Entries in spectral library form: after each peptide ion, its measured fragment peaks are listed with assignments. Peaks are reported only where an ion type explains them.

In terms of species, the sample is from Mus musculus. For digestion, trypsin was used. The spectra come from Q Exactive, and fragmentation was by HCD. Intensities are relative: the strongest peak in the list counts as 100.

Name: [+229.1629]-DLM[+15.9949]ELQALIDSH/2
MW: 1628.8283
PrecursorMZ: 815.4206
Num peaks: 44
101.071 4 Imm-Q
102.055 3 Imm-E
110.072 75 Imm-H
138.066 2 y(1)-18
156.077 100 y(1)
157.133 3 internal AL-28
185.128 2 internal AL
199.180 3 internal LI-28
200.103 2 internal QA
201.123 2 internal ID-28
203.066 2 internal DS
215.139 2 internal EL-28
225.098 31 y(2)-18
227.175 2 internal LI
229.118 2 internal ID
230.170 21 cleaved tag
242.149 6 internal LQ
243.109 37 y(2)
243.134 2 internal EL
313.187 3 internal LQA
317.202 4 a(1)
340.124 7 y(3)-18
345.197 23 b(1)
358.135 18 y(3)
430.286 6 a(2)
453.209 5 y(4)-18
458.280 15 b(2)
471.219 6 y(4)
541.318 9 b(3)-64
584.305 2 y(5)
605.316 7 b(3)
655.336 2 y(6)
670.360 32 b(4)-64
734.358 26 b(4)
783.445 12 b(5)-64
819.447 2 a(5)
847.442 8 b(5)
911.504 20 b(6)-64
975.502 9 b(6)
982.540 21 b(7)-64
1046.540 9 b(7)
1095.626 7 b(8)-64
1159.625 3 b(8)
1323.732 3 b(10)-64
Confidence in the match: confident